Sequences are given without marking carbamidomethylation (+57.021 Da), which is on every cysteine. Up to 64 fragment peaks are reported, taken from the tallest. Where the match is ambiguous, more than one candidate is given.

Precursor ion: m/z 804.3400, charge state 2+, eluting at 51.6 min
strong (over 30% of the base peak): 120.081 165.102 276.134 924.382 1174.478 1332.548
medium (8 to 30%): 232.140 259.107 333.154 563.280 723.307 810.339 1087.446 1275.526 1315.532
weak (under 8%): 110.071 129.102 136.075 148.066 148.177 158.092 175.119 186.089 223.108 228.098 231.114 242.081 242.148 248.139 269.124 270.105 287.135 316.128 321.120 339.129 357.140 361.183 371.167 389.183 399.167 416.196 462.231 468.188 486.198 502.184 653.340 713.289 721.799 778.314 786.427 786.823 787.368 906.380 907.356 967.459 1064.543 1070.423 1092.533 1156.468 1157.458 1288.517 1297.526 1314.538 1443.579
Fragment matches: 120.081 (imm(F)) | 136.075 (imm(Y)) | 158.092 (y1-NH3) | 175.119 (y1) | 186.089 (internal QG) | 232.140 (y2) | 248.139 (a2) | 259.107 (b2-NH3) | 269.124 (internal QGT-H2O) | 276.134 (b2) | 287.135 (internal QGT) | 316.128 (b3-NH3) | 333.154 (b3) | 361.183 (y3) | 416.196 (b4-H2O) | 462.231 (y4) | 563.280 (y5) | 721.799 (y13-H2O++) | 723.307 (y6) | 810.339 (y7) | 906.380 (y8-H2O) | 907.356 (y8-NH3) | 924.382 (y8) | 1070.423 (y9-NH3) | 1087.446 (y9) | 1156.468 (y10-H2O) | 1157.458 (y10-NH3) | 1174.478 (y10) | 1275.526 (y11) | 1314.538 (y12-H2O) | 1315.532 (y12-NH3) | 1332.548 (y12) | 1443.579 (y13-NH3)
Candidate: FQGTSYNSCTTEGR, probability 99%
Molecular formula: C65H98N20O26S
Precursor error: -1.7 ppm
Share of listed intensity explained: 80%
Cleavages seen: 12 of 13
Protein match: 72 kDa type IV collagenase (Mmp2, P33434)
Protein positions: 297-310
Taxon: Mus musculus
Order not fixed by the main ion series: F1-Q2

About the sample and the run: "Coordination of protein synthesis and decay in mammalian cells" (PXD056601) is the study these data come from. The sample under study is from Mus musculus. Cleavage enzyme: trypsin. MS instrument: Orbitrap Exploris 480 | fragmentation: HCD.